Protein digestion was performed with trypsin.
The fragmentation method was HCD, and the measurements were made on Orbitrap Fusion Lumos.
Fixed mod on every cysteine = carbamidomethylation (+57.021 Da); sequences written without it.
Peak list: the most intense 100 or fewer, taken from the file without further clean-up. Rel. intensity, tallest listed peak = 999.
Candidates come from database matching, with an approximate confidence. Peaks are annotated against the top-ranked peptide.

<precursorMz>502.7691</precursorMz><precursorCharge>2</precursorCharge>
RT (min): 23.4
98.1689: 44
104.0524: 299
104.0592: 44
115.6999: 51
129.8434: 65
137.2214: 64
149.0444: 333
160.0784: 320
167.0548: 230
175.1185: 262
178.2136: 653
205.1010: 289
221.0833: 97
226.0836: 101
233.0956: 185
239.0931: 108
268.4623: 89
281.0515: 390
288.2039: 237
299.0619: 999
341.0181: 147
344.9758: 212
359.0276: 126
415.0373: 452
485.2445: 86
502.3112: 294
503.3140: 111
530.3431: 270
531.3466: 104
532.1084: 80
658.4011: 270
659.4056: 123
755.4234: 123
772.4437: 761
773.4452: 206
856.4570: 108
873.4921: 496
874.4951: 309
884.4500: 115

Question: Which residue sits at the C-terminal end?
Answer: Arginine (R).

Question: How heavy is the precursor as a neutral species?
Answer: 1003.524 Da, from (m/z − 1.00728) × 2.

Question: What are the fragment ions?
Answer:
175.1185 → y(1) +R
288.2039 → y(2) +I
530.3431 → y(3) +K[+114.0429]
658.4011 → y(4) +Q
772.4437 → y(5) +N
873.4921 → y(6) +T
233.0956 → b(2) +MT
755.4234 → y(5)-NH3
205.1010 → a(2)
485.2445 → int. NQK[+114.0429]
104.0524 → immonium M
531.3466 → y(3) iso1
659.4056 → y(4) iso1
773.4452 → y(5) iso1
874.4951 → y(6) iso1

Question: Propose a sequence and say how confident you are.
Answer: MTNQK[+114.0429]IR (secure, 99%)

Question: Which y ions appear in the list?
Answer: y1, y2, y3, y4, y5 and y6.

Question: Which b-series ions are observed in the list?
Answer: b2.

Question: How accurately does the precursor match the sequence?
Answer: Using the theoretical m/z of 502.7689, one obtains an error of +0.3 ppm.